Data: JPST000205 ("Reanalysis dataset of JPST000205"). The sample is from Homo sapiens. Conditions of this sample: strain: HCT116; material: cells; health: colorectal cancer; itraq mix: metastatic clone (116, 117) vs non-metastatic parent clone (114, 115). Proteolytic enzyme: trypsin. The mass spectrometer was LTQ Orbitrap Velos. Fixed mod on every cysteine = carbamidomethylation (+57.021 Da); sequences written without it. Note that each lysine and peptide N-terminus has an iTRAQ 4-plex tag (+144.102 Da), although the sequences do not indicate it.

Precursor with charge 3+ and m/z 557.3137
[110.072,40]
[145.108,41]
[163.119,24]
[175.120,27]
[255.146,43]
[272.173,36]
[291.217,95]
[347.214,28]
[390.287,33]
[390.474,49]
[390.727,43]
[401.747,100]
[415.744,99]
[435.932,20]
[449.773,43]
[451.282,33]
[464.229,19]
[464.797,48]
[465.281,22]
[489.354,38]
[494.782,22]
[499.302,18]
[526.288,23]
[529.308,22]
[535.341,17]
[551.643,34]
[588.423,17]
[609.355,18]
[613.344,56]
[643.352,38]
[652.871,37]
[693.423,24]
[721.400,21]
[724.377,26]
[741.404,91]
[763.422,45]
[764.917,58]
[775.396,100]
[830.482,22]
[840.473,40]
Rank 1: FKEHVQNNLPR (0.99)
Chemical formula: C69[13C]6H120N22[15N]2O19
Monoisotopic mass: 1668.9304 Da
Precursor mass error: -6.6 ppm
Matched intensity: 44%
Backbone bonds with an ion: 8 of 10
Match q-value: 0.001
Taxon: Homo sapiens
Neutral mass: 1668.919 Da
Order not shown by the fragments: F1-E3
Assigned peaks:
y1+	175.120
y2+	272.173
y4+	499.302
y5+	613.344
y6+	741.404
y7+	840.473
b3+	693.423
b3++	347.214
b4+	830.482
b4++	415.744
b5++	465.281
b6++	529.308
b8++	643.352
y2-NH3+	255.146
y6-NH3+	724.377
parent-NH3+++	551.643
H immonium	110.072
tag ion	145.108